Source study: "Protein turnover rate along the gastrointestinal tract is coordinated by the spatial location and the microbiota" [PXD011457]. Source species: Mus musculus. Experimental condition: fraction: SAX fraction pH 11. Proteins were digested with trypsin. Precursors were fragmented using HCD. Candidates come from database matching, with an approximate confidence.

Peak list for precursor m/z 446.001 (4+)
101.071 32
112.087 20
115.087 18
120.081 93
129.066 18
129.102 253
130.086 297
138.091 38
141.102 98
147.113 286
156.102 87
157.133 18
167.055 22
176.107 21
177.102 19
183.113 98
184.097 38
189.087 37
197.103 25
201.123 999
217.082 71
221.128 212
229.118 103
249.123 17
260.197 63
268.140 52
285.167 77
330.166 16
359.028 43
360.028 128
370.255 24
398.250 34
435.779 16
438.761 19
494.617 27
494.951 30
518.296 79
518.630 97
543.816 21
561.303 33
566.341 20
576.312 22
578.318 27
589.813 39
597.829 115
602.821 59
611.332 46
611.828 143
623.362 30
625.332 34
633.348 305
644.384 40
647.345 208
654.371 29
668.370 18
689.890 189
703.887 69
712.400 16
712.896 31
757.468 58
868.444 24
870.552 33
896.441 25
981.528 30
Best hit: DLAGRLPAGPRGMGTALK
Probability correct: 0.90
Also possible: none
Mods: none
Theoretical neutral mass: 1779.9778 Da
Share of listed intensity explained: 46%
Backbone bonds with an ion: 5 of 17
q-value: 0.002
Protein match: Prohibitin-2 (Phb2, O35129)
Measured neutral mass: 1779.975 Da
Residues whose order the peaks leave open: D1-L2, G4-L6, P7-A16
Explained peaks: 112.087 is immonium R-NH3; 129.102 is y1-H2O; 130.086 is y1-NH3; 147.113 is y1; 201.123 is a2; 229.118 is b2; 260.197 is y2; 285.167 is internal AGR; 398.250 is internal LAGR; 494.617 is y15^3; 494.951 is y15^3 iso1; 518.296 is y16^3; 518.630 is y16^3 iso1; 543.816 is b11-H2O^2; 578.318 is y12^2